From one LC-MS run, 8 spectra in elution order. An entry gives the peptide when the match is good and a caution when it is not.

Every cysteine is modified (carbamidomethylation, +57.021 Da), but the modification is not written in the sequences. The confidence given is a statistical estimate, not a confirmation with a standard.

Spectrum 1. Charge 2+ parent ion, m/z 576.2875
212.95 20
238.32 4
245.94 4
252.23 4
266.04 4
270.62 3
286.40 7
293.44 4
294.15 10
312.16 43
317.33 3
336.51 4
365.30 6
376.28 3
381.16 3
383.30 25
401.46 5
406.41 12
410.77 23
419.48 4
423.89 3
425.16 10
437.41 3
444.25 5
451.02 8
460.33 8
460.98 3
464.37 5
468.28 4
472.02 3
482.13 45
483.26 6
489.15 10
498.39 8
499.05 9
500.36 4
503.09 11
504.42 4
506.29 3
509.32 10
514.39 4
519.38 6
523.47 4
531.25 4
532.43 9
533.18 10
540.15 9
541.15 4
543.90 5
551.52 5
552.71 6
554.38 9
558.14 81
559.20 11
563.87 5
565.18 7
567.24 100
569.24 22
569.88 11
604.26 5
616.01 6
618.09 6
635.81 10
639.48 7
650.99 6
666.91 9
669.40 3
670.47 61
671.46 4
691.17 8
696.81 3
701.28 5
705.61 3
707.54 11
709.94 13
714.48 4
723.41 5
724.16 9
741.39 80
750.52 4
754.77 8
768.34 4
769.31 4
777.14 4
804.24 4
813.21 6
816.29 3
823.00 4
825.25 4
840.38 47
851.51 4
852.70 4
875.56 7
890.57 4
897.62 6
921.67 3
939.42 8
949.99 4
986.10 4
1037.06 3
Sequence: PDVVATSGSYR (high)
Mods: none
Formula: C49H78N14O18
Monoisotopic mass: 1150.5619 Da
Share of listed intensity explained: 45%
Bond coverage: 6 of 10
Protein match: Cell wall hydrolase/muramidase (acm2, F9URD9)
Residues whose order the peaks leave open: P1-D2, S7-G8, S9-R11
Ion assignments: y3 = 425.16, y5 = 569.24, y6 = 670.47, y7 = 741.39, y8 = 840.38, y9 = 939.42, b2 = 212.95, b3 = 312.16, b3-H2O = 294.15, b6-H2O = 565.18, a4 = 383.30, y4 or b5 = 482.13, prec-H2O 2+ = 567.24, y6 13C = 671.46

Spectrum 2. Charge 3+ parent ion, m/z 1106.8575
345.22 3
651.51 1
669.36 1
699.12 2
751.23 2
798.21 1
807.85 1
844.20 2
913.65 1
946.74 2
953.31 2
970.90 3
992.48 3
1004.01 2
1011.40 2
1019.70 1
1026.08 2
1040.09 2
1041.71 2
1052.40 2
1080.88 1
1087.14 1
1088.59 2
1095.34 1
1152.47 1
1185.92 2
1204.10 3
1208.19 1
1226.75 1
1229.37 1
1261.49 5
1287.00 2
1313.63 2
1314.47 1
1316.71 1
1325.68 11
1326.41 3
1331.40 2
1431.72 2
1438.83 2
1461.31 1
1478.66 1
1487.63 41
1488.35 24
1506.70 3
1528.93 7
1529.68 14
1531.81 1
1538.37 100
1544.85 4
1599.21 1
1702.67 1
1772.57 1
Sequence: YM(ox)SYSGAQHYVQISGESTSTNVDKPQVTPQ (high)
Mods: oxidation on M2
Formula: C142H216N38O52S
Monoisotopic mass: 3317.5147 Da
Share of listed intensity explained: 67%
Bond coverage: 8 of 29
Protein match: Cell wall hydrolase/muramidase (acm2, F9URD9)
Residues whose order the peaks leave open: Y1-Q12, S14-T18, S19-V22, P25-V27, P29-Q30
Ion assignments: y3 = 345.22, y12 = 1313.63, b12 = 1431.72, b13 = 1544.85, b22 2+ = 1204.10, b23 2+ = 1261.49, b24 2+ = 1325.68, b27 2+ = 1487.63, b27 3+ = 992.48, b28 2+ = 1538.37, b28-H2O 2+ or b28-NH3 2+ = 1529.68, y12 13C = 1314.47

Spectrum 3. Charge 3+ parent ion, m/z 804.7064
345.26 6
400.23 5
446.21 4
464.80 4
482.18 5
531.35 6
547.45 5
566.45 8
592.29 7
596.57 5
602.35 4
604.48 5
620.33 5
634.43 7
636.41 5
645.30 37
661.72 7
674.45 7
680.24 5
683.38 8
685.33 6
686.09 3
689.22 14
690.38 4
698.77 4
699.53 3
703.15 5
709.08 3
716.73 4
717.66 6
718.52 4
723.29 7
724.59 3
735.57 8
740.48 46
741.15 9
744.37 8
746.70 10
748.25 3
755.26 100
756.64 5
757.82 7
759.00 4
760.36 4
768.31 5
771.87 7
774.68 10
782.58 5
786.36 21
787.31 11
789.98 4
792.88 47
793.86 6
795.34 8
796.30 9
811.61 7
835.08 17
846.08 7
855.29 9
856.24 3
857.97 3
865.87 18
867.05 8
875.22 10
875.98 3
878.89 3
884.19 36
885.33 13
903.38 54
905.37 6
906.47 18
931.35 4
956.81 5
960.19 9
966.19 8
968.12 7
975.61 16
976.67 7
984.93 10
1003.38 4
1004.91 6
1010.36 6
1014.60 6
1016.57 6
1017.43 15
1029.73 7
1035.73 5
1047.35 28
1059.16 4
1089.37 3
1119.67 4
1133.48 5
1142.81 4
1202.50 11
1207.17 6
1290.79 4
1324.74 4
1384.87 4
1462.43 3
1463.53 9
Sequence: SSPATSATTVGSYNAGDTVYYN(deam)GK (fairly high)
Mods: deamidation on N22
Formula: C103H154N26O41
Monoisotopic mass: 2411.0765 Da
Share of listed intensity explained: 43%
Bond coverage: 11 of 23
Protein match: Cell wall hydrolase/muramidase (acm2, F9URD9)
Residues whose order the peaks leave open: P3-T5, S6-A7, T9-V10, G11-S12, N14-A15, G16-T18, Y21-K24
Ion assignments: y4 = 482.18, y5 = 645.30, y6 = 744.37, y9 = 1017.43, y11 = 1202.50, y12 2+ = 683.38, y14 2+ = 755.26, y16 2+ = 855.29, y19 2+ = 984.93, y22 2+ = 1119.67, b7 = 602.35, b8 = 703.15, b10 = 903.38, b18 2+ = 835.08, b19 2+ = 884.19, b9-H2O = 786.36, b15-H2O 2+ = 689.22, y15-NH3 2+ or y15-H2O 2+ = 796.30, y8 or b11 = 960.19, b12 or b21 2+ = 1047.35, b9-H2O 13C = 787.31

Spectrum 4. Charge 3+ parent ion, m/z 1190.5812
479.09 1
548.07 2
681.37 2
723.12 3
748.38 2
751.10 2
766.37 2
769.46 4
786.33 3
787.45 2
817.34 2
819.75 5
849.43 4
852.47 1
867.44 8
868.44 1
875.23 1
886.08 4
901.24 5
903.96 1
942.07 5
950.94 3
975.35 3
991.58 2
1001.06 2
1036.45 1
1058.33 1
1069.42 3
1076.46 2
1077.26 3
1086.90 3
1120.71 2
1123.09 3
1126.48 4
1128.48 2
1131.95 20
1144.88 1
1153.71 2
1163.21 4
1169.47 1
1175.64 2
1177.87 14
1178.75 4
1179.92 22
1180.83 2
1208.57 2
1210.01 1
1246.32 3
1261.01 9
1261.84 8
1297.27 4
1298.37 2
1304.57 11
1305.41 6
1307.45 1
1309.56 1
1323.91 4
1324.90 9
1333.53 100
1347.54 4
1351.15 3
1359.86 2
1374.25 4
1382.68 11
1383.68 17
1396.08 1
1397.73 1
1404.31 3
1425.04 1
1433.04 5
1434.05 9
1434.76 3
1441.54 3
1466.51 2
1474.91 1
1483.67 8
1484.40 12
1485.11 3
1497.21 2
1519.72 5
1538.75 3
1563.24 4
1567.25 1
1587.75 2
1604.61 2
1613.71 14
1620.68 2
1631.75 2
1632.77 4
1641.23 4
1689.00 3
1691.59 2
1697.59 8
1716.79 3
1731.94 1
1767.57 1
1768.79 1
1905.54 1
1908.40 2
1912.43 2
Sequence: SSPATSATTVGSYNAGDTVYYNGKVTTNGQTWLR with an M+2 precursor (low) / SSPATSATTVGSYNAGDTVYYNGKVTTN(deam)GQTWLR with an M+1 precursor (very low) / SSPATSATTVGSYNAGDTVYYN(deam)GKVTTNGQTWLR with an M+1 precursor (very low)
Protein match: Cell wall hydrolase/muramidase (acm2, F9URD9)
Ion assignments under the best match: y8 = 975.35, y21 2+ = 1179.92, y22 2+ = 1261.01, y23 2+ = 1304.57, y24 2+ = 1333.53, y25 2+ = 1382.68, y27 2+ = 1483.67, y30 2+ = 1613.71, y32 3+ = 1131.95, b26 2+ = 1297.27, b27 2+ = 1347.54, b30 2+ = 1497.21, b9-H2O = 786.33

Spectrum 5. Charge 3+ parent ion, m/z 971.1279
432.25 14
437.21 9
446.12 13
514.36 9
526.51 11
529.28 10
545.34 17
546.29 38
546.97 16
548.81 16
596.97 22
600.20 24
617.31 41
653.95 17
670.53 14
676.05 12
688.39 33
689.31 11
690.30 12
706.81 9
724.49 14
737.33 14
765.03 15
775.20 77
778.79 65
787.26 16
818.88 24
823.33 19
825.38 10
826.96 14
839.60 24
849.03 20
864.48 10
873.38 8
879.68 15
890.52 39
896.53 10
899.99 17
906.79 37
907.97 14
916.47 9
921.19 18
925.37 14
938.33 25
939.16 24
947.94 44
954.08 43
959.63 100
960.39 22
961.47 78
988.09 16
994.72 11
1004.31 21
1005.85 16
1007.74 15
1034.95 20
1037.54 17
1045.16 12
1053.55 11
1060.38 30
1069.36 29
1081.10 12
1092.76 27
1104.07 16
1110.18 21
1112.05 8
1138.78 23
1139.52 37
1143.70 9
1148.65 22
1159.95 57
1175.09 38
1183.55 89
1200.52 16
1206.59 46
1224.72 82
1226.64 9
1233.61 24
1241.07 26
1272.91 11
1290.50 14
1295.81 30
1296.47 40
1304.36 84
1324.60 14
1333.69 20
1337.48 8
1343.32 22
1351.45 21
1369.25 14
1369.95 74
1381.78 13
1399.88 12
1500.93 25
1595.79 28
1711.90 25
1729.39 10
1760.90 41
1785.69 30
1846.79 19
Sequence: N(deam)GQYIGKYQLSASYLNGDYSAANQER (fairly high)
Mods: deamidation on N1
Formula: C126H187N35O45
Monoisotopic mass: 2910.3420 Da
Share of listed intensity explained: 31%
Bond coverage: 15 of 25
Protein match: Extracellular transglycosylase (lp_0304, F9UTQ8)
Residues whose order the peaks leave open: N1-G2, Q3-Y4, I5-G6, K7-Y8, Q9-L10, S11-A12, S13-Y14, L15-D18
Ion assignments: y3 = 432.25, y4 = 546.29, y5 = 617.31, y6 = 688.39, y7 = 775.20, y8 = 938.33, y12 = 1337.48, y16 2+ = 873.38, y20 2+ = 1139.52, y22 2+ = 1224.72, y24 2+ = 1369.95, b8 = 925.37, b12 = 1324.60, b19 2+ = 1069.36, b22 2+ = 1183.55, b23 2+ = 1241.07, b24 2+ = 1304.36, b25 2+ = 1369.25, y4-NH3 = 529.28, b24-H2O 2+ = 1295.81, b9 or y9 = 1053.55, y6 13C = 689.31

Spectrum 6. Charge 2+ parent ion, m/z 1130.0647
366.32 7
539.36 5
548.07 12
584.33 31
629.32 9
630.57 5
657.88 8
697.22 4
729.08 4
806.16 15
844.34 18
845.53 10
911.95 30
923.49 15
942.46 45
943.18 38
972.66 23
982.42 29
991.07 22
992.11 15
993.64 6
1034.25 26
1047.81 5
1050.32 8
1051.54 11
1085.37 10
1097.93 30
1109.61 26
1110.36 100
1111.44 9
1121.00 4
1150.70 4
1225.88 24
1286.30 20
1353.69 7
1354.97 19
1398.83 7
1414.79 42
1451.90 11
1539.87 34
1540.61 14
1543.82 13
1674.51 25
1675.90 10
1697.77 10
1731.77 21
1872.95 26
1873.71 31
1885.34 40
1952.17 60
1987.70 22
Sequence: YPNWSASVEDHGAFLVVNPR with an M+1 precursor (high)
Mods: none
Formula: C103H148N28O30
Monoisotopic mass: 2257.0916 Da
Share of listed intensity explained: 37%
Bond coverage: 12 of 19
Protein match: Cell wall hydrolase/muramidase (acm2, F9URD9)
Residues whose order the peaks leave open: P2-N3, S5-A6, S7-V8, G12-A13, N18-R20
Ion assignments: y5 = 584.33, y6 = 697.22, y7 = 844.34, y9 = 972.66, y10 = 1109.61, y12 = 1353.69, y14 = 1539.87, y16 = 1697.77, y17 2+ = 942.46, y19 2+ = 1047.81, b9 = 1034.25, b11 = 1286.30, b13 = 1414.79, b15 = 1674.51, b17 = 1872.95, b14-H2O = 1543.82, b7 or y15 2+ = 806.16, y7 13C = 845.53

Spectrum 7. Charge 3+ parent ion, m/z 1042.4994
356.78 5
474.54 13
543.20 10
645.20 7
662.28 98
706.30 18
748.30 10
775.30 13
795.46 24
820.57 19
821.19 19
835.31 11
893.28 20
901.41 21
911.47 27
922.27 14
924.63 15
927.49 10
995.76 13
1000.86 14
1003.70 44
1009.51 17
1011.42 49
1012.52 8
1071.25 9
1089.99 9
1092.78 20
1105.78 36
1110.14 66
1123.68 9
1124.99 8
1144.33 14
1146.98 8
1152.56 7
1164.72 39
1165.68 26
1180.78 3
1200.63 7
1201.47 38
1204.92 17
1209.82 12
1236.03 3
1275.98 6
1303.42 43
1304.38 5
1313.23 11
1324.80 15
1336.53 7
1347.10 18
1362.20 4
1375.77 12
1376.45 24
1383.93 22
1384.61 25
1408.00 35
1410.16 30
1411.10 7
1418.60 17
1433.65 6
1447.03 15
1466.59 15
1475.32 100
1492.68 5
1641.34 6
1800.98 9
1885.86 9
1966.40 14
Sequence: ASVVGEYNPGETVYYN(deam)GTVQAEGYTWLR with an M+1 precursor (medium) / ASVVGEYNPGETVYYNGTVQAEGYTWLR with an M+2 precursor (very low) / ASVVGEYNPGETVYYNGTVQ(deam)AEGYTWLR with an M+1 precursor (very low)
Protein match: Cell wall hydrolase/muramidase (acm2, F9URD9)
Ion assignments under the best match: y3 = 474.54, y6 = 795.46, y7 = 924.63, y8 = 995.76, y9 = 1123.68, y11 2+ = 662.28, y13 2+ = 748.30, y15 2+ = 911.47, y17 2+ = 1011.42, y24 2+ = 1384.61, b6 = 543.20, b7 = 706.30, b8 = 820.57, b13 = 1303.42, b14 = 1466.59, b17 2+ = 901.41, b24 2+ = 1275.98, y24-H2O 2+ = 1375.77, b18-NH3 = 1885.86, b26-H2O 2+ = 1410.16, b13 13C = 1304.38

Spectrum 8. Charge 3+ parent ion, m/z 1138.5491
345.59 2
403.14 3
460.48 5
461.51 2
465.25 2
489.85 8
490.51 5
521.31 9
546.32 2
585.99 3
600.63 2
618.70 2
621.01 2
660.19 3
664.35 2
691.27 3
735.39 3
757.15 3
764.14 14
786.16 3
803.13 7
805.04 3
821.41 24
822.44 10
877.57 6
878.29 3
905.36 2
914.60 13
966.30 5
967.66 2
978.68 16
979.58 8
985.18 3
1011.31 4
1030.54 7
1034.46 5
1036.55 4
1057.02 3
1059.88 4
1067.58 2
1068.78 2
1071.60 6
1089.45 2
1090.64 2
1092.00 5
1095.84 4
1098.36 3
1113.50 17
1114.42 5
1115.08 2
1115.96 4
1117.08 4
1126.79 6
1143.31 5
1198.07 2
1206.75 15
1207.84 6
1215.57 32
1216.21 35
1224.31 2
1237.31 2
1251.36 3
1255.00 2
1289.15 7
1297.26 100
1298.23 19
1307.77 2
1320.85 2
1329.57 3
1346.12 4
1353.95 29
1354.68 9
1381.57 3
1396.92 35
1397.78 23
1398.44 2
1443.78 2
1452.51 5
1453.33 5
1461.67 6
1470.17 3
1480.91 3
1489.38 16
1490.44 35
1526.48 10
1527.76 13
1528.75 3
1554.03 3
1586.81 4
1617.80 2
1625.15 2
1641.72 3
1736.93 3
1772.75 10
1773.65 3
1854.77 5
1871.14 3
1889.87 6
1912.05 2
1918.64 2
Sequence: GSYQGQSIYFPTQEWN(deam)GSQYITIQDAFRK (fairly high)
Mods: deamidation on N16
Formula: C155H221N39O49
Monoisotopic mass: 3412.6000 Da
Share of listed intensity explained: 48%
Bond coverage: 12 of 28
Protein match: Cell wall hydrolase/muramidase (acm2, F9URD9)
Residues whose order the peaks leave open: G1-Q4, G5-Q6, F10-T12, Q13-E14, G17-I21, I23-D25, A26-K29
Ion assignments: y4 = 521.31, y7 = 877.57, y8 = 978.68, y13 = 1526.48, y14 = 1641.72, y15 2+ = 914.60, y20 2+ = 1215.57, y21 2+ = 1297.26, y22 2+ = 1353.95, y23 2+ = 1396.92, y25 2+ = 1489.38, b12 = 1329.57, b14 = 1586.81, b15 = 1772.75, y20-H2O 2+ = 1206.75, b7-NH3 = 691.27, b10-H2O = 1113.50, y13 2+ or y6 = 764.14, b8 or y14 2+ = 821.41, y8 13C = 979.58, b15 13C = 1773.65

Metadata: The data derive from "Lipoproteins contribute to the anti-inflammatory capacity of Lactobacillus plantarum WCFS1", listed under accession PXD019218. The material is from Lactiplantibacillus plantarum WCFS1. Conditions of this sample: strain: WCFS1; material: culture supernatant proteins; medium: chemically defined medium; extract: TCA precipitation, SDS-PAGE gel slices; genotype: wild type; fraction: gel slice 2. Digestion was done with trypsin. These are CID spectra acquired on LTQ Orbitrap. Expect fragment mass errors of up to 0.5 m/z.